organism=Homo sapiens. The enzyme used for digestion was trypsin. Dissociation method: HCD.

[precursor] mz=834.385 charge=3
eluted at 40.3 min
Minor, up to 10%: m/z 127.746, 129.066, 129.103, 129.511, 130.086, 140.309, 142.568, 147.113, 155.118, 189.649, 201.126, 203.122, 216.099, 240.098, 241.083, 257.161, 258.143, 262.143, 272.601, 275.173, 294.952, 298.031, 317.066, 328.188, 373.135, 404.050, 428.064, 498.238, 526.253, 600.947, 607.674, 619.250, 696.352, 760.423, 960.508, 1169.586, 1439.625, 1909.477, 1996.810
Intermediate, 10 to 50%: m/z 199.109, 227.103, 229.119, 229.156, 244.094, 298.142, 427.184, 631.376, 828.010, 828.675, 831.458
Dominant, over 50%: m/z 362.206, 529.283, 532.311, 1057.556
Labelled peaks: 147.113 y(1); 275.173 y(2); 362.206 y(3); 532.311 y(5); 631.376 y(6); 760.423 y(7); 831.458 y(8); 960.508 y(9); 1057.556 y(10); 529.283 y(10)++; 129.103 y(1)-H2O; 130.086 y(1)-NH3; 257.161 y(2)-H2O; 258.143 y(2)-NH3; 199.109 internal PE-CO; 201.126 internal IS; 216.099 internal SQ; 227.103 internal PE; 229.119 internal EV; 244.094 internal NE; 298.142 internal PEA; 373.135 internal NEE; 427.184 internal PEAE; 526.253 internal PEAEV
Peptide call: (ac)-LDVNSNC(cam)VNEEQPEAEVGISQK, fairly confident
Mods: acetylation on the N-terminus and carbamidomethylation on C7 | Bond coverage: 9 of 21 | Protein: Ankyrin repeat and MYND domain-containing protein 2 (ANKMY2, Q8IV38) | Location: 384-405 | Protein's organism: Homo sapiens